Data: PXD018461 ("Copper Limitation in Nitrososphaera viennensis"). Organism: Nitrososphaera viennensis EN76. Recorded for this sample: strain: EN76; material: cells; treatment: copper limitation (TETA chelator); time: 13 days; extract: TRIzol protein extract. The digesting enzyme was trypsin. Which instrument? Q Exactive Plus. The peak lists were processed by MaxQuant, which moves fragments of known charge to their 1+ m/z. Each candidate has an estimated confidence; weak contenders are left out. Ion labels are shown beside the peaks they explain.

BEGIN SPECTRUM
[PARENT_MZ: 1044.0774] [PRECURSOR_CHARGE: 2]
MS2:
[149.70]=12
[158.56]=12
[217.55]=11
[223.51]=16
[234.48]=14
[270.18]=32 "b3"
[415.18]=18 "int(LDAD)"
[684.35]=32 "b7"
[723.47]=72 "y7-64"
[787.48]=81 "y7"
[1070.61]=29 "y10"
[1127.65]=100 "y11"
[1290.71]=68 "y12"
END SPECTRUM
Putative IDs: {"VGLLDADIYGPSVPLM[Oxidation]LGLK": "90%"}
PTMs: oxidation on M16 | Chemical formula: C96H159N21O28S | Theoretical neutral mass: 2086.1384 Da | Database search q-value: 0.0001 | Source protein: Iron-sulfur cluster carrier protein (NVIE_003770, A0A060HCV6) | Position in protein: 128-147 | Residues whose order the peaks leave open: V1-L3, L4-D7, P11-V13, P14-K20